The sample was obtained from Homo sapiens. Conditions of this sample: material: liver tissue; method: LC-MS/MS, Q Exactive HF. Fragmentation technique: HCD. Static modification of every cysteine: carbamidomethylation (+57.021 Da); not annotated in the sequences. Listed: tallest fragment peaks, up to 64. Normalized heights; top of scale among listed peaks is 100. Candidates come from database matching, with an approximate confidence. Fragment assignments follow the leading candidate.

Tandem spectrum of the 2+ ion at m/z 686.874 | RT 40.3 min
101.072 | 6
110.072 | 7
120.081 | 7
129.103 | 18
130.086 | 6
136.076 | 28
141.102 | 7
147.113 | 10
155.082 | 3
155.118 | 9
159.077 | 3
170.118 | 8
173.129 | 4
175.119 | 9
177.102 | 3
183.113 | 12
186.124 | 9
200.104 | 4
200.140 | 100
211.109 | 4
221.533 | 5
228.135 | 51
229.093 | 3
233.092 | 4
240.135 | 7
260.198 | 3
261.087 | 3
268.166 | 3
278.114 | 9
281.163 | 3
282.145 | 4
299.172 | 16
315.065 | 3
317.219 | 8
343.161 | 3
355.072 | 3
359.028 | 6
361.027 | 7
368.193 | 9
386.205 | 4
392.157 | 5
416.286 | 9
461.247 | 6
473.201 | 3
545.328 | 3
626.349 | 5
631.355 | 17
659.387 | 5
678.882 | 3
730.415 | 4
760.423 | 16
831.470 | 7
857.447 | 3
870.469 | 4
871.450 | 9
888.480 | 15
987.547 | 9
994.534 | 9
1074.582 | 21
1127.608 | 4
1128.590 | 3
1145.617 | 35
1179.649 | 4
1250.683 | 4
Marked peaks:
y1	147.113
y2	260.198
y3	317.219
y4	416.286
y5	545.328
y7	760.423
y8	888.480
y9	987.547
y10	1074.582
y11	1145.617
b2	228.135
b3	299.172
b4	386.205
y1-H2O	129.103
y1-NH3	130.086
y8-H2O	870.469
y8-NH3	871.450
y11-H2O	1127.608
y11-NH3	1128.590
b2-NH3	211.109
b3-H2O	281.163
b3-NH3	282.145
b4-H2O	368.193
a2	200.140
int. AS	159.077
int. NEV	343.161
int. QTNE	473.201
Imm-Q	101.072
Interpretation: NIASVQTNEVGLK 0.99
PTMs: none; Calculated mass: 1371.7358 Da; Taxon: Homo sapiens; Precursor neutral mass: 1371.733 Da